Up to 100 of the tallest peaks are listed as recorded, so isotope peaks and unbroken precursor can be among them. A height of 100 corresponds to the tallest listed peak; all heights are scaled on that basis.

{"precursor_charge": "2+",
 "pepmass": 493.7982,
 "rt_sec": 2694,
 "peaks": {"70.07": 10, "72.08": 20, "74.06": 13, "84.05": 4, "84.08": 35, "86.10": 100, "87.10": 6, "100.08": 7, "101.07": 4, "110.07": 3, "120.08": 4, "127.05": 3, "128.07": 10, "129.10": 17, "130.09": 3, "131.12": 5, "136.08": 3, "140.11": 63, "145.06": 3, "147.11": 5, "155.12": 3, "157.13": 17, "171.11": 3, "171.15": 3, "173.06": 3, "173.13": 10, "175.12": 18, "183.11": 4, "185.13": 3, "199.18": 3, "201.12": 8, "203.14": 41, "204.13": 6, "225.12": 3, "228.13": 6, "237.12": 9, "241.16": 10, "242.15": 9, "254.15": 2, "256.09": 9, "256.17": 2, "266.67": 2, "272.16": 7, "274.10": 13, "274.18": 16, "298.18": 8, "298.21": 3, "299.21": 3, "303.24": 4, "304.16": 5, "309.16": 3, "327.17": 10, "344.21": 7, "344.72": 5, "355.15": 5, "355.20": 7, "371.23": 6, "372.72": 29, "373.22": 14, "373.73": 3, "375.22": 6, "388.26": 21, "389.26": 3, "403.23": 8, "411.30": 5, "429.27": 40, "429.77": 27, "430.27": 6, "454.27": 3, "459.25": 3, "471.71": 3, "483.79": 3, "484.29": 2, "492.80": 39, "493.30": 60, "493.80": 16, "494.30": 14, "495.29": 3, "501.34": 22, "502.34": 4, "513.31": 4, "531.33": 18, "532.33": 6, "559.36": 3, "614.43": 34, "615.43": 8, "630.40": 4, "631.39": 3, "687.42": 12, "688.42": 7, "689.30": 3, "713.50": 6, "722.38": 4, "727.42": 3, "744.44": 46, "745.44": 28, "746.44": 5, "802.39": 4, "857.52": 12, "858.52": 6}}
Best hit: GDTVLLK(+56.03)GK, probability 90%
Modifications: propionylation on K7
Elemental formula: C44H79N11O14
Calculated mass: 985.5808 Da
Share of listed intensity explained: 32%
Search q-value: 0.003
From protein: Transitional endoplasmic reticulum ATPase (VCP, P55072)
Order taken from the database: G1-D2
Assigned peaks: imm(L/I) = 86.10; imm(K-NH3) = 84.08; y5 = 614.43; y4 = 501.34; y3 = 388.26; imm(V) = 72.08; y1-H2O = 129.10; precursor(2+) = 493.80; precursor(2+)+i = 494.30; imm(T) = 74.06; b3 = 274.10; b3-H2O = 256.09; y5+i = 615.43; y2 = 204.13; y3-NH3 = 371.23; imm(L/I)+i = 87.10; internal-LLK(+56.03) = 411.30; y1 = 147.11; y4+i = 502.34; y1-NH3 = 130.09; b2 = 173.06; y3+i = 389.26; a2 = 145.06

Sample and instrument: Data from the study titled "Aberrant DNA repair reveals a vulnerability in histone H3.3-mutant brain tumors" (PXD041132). The biological source of the sample is Homo sapiens. Sample conditions: strain: U2OS; material: cells (histone gel bands from total extract). enzyme=trypsin. Instrument: Q Exactive HF; fragmentation: HCD.